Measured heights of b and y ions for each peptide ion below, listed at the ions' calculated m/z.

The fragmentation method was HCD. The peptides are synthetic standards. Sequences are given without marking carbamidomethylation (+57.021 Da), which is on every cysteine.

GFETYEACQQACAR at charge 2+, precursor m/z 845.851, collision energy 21
MZ=175.12|INT=18 y1,MZ=205.10|INT=27 b2,MZ=246.16|INT=24 y2,MZ=334.14|INT=18 b3,MZ=406.19|INT=56 y3,MZ=435.19|INT=29 b4,MZ=477.22|INT=53 y4,MZ=547.23|INT=4 y9++,MZ=598.25|INT=20 b5,MZ=605.28|INT=38 y5
MZ=628.76|INT=13 y10++,MZ=679.28|INT=44 y11++,MZ=727.29|INT=33 b6,MZ=733.34|INT=40 y6,MZ=743.81|INT=27 y12++,MZ=798.33|INT=29 b7,MZ=893.37|INT=84 y7,MZ=958.36|INT=13 b8,MZ=964.41|INT=100 y8,MZ=1086.42|INT=11 b9
MZ=1093.45|INT=91 y9,MZ=1214.48|INT=18 b10,MZ=1256.51|INT=42 y10,MZ=1285.52|INT=18 b11,MZ=1357.56|INT=22 y11,MZ=1445.55|INT=9 b12,MZ=1516.58|INT=7 b13

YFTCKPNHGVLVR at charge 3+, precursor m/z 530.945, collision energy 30
MZ=175.12|INT=10 y1,MZ=311.14|INT=17 b2,MZ=340.71|INT=7 y6++,MZ=387.27|INT=8 y3,MZ=397.74|INT=1 y7++,MZ=412.19|INT=3 b3,MZ=446.26|INT=11 y8++,MZ=486.34|INT=5 y4,MZ=510.31|INT=19 y9++,MZ=543.36|INT=25 y5
MZ=590.32|INT=21 y10++,MZ=640.85|INT=100 y11++,MZ=680.42|INT=5 y6,MZ=714.38|INT=38 y12++,MZ=794.46|INT=3 y7,MZ=891.52|INT=56 y8,MZ=1019.61|INT=4 y9

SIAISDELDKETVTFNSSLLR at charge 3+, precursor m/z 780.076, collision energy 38
MZ=175.12|INT=37 y1,MZ=201.12|INT=100 b2,MZ=272.16|INT=62 b3,MZ=288.20|INT=7 y2,MZ=385.24|INT=4 b4,MZ=401.29|INT=6 y3,MZ=488.32|INT=8 y4,MZ=575.35|INT=19 y5,MZ=587.30|INT=2 b6,MZ=689.39|INT=35 y6
MZ=697.89|INT=4 y12++,MZ=716.35|INT=5 b7,MZ=836.46|INT=28 y7,MZ=937.51|INT=58 y8,MZ=977.49|INT=4 y17++,MZ=1036.58|INT=21 y9,MZ=1137.63|INT=41 y10,MZ=1201.59|INT=4 b11,MZ=1266.67|INT=30 y11,MZ=1302.64|INT=3 b12
MZ=1394.76|INT=11 y12,MZ=1509.79|INT=10 y13

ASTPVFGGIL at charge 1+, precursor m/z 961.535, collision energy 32
MZ=245.19|INT=5 y2,MZ=260.12|INT=4 b3,MZ=357.18|INT=6 b4,MZ=456.25|INT=23 b5,MZ=506.30|INT=36 y5,MZ=603.31|INT=7 b6,MZ=702.42|INT=100 y7,MZ=717.36|INT=17 b8,MZ=803.47|INT=11 y8,MZ=830.44|INT=8 b9

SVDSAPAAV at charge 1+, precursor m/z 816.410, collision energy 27
MZ=187.11|INT=2 b2,MZ=189.12|INT=2 y2,MZ=260.16|INT=1 y3,MZ=302.13|INT=4 b3,MZ=357.21|INT=100 y4,MZ=389.17|INT=2 b4,MZ=428.25|INT=5 y5,MZ=460.20|INT=8 b5,MZ=557.26|INT=2 b6,MZ=628.29|INT=4 b7
MZ=699.33|INT=8 b8

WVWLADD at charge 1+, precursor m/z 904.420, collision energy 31
MZ=134.04|INT=1 y1,MZ=249.07|INT=10 y2,MZ=286.15|INT=100 b2,MZ=320.11|INT=9 y3,MZ=433.19|INT=8 y4,MZ=472.23|INT=65 b3,MZ=585.32|INT=24 b4,MZ=619.27|INT=11 y5,MZ=656.36|INT=7 b5

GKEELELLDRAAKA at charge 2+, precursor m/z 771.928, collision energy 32
MZ=186.12|INT=50 b2,MZ=218.15|INT=100 y2,MZ=516.33|INT=50 y5,MZ=557.29|INT=25 b5,MZ=631.35|INT=38 y6,MZ=663.36|INT=25 b12++,MZ=686.34|INT=12 b6,MZ=727.40|INT=75 b13++,MZ=744.44|INT=50 y7,MZ=799.42|INT=25 b7
MZ=857.52|INT=50 y8,MZ=986.56|INT=50 y9,MZ=1027.53|INT=12 b9,MZ=1325.71|INT=25 b12

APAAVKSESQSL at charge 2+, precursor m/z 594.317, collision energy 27
MZ=132.10|INT=14 y1,MZ=169.10|INT=40 b2,MZ=219.13|INT=73 y2,MZ=240.13|INT=36 b3,MZ=311.17|INT=32 b4,MZ=347.19|INT=5 y3,MZ=410.24|INT=39 b5,MZ=421.22|INT=2 b9++,MZ=434.22|INT=6 y4,MZ=485.25|INT=22 b10++
MZ=528.77|INT=38 b11++,MZ=538.33|INT=6 b6,MZ=558.80|INT=100 y11++,MZ=625.37|INT=4 b7,MZ=650.30|INT=6 y6,MZ=754.41|INT=13 b8,MZ=778.39|INT=35 y7,MZ=841.44|INT=15 b9,MZ=877.46|INT=38 y8,MZ=948.50|INT=35 y9
MZ=969.50|INT=57 b10,MZ=1019.54|INT=63 y10,MZ=1056.53|INT=13 b11,MZ=1116.59|INT=3 y11

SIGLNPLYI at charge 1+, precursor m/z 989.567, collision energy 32
MZ=201.12|INT=27 b2,MZ=258.14|INT=62 b3,MZ=295.17|INT=100 y2,MZ=371.23|INT=15 b4,MZ=408.25|INT=7 y3,MZ=485.27|INT=16 b5,MZ=505.30|INT=91 y4,MZ=582.32|INT=24 b6,MZ=619.34|INT=9 y5,MZ=695.41|INT=8 b7
MZ=858.47|INT=7 b8